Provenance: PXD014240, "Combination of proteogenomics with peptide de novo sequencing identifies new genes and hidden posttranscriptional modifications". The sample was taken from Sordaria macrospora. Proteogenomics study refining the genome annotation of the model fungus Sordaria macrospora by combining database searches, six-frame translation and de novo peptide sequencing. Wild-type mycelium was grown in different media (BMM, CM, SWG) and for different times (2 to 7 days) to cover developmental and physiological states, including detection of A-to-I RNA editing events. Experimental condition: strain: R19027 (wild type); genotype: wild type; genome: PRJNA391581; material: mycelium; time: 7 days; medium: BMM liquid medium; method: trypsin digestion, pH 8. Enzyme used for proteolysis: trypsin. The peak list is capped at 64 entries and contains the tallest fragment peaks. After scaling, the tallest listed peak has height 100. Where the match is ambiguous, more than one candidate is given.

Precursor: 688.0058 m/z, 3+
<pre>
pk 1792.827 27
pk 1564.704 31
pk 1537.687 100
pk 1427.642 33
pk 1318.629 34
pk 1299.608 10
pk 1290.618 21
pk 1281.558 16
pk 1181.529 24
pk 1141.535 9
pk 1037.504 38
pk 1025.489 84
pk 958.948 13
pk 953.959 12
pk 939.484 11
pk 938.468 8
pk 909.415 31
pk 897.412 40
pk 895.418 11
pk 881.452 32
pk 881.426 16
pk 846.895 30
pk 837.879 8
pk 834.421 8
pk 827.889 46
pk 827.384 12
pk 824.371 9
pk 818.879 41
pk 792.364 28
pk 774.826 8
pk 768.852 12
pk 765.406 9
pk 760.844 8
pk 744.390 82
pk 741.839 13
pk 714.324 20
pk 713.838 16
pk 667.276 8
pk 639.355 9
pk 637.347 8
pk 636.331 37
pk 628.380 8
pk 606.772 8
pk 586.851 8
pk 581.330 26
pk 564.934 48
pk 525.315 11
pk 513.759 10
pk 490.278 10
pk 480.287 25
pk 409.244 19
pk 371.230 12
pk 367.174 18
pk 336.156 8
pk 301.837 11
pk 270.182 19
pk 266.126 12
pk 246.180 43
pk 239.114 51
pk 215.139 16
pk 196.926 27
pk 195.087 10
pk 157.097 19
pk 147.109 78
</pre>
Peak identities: b2 at 157.097, int GH at 195.087, int IT at 215.139, int TH at 239.114, y2 at 246.180, int HQ at 266.126, b3 at 270.182, int YTA at 336.156, int THQ at 367.174, b4 at 371.230, y3 at 409.244, y4 at 480.287, b5-H2O at 490.278, y5 at 581.330, y14^2 at 713.838, y6 at 744.390, y15-H2O^2 at 768.852, b17-NH3^2 at 818.879, b17^2 at 827.384, b9-NH3 at 834.421, y16-NH3^2 at 837.879, y7 at 881.452, y8 at 938.468, y9 at 1025.489, b11 at 1037.504, y12-NH3 at 1281.558, a14 at 1290.618, b14 at 1318.629, y15-NH3 at 1537.687, b16-H2O at 1564.704, y17 at 1792.827
ID: GVITHQGASADSGHYTAYVK
P(correct): 0.99
Mods: none
Formula: C90H136N26O30
Theoretical neutral mass: 2060.9916 Da
Error: +1.9 ppm
Intensity explained: 57%
From protein: Ubiquitin carboxyl-terminal hydrolase (SMACR_06800, A0A8S8ZPZ3)
Residues: 466-485
Taxon: Sordaria macrospora
Observed mass: 2060.996 Da